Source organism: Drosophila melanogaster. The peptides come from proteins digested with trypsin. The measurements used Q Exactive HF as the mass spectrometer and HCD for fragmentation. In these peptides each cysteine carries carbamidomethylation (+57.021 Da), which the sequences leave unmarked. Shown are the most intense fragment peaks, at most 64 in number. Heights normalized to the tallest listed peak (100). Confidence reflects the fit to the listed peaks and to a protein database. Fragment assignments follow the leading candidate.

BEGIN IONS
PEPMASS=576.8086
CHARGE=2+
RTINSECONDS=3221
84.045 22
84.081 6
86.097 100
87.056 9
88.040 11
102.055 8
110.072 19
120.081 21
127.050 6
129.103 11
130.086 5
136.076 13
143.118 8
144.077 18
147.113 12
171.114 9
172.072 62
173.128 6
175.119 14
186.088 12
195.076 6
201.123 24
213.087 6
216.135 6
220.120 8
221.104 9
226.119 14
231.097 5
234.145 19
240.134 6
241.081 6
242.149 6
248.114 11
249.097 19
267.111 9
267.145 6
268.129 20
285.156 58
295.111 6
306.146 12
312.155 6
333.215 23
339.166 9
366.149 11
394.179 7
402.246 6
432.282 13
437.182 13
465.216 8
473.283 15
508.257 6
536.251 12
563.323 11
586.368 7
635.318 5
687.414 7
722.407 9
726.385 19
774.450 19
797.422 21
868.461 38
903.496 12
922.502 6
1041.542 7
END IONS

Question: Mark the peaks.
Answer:
* 84.081 = imm K-NH3
* 86.097 = imm L/I
* 87.056 = a1+
* 129.103 = y1-H2O+
* 130.086 = y1-NH3+
* 136.076 = imm Y
* 143.118 = int(GL-CO)
* 144.077 = a2+
* 147.113 = y1+
* 171.114 = int(GL)
* 172.072 = b2+
* 216.135 = y2-H2O+
* 234.145 = y2+
* 242.149 = int(GLA)
* 267.145 = b3-H2O+
* 268.129 = b3-NH3+
* 285.156 = b3+
* 295.111 = int(YM)
* 306.146 = int(AAY)
* 333.215 = y3+
* 339.166 = b4-NH3+
* 366.149 = int(AYM)
* 394.179 = int(YMV)
* 432.282 = y4+
* 465.216 = int(AYMV)
* 563.323 = y5+
* 726.385 = y6+
* 797.422 = y7+
* 868.461 = y8+

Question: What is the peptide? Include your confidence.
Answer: NGLAAYMVVSK
Confidence: 0.99

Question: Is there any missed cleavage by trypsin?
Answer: No site was missed.

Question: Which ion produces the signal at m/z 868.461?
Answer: The peak at m/z 868.461 is y8+: the last 8 residues (AAYMVVSK), charge 1+.

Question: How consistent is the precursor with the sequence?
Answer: The mass error is +1.5 ppm, as the calculated m/z is 576.8077.

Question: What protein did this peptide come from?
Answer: IP12379p (Q29QT8), residues 354 to 364; the same sequence is also encoded elsewhere (other genes: 1).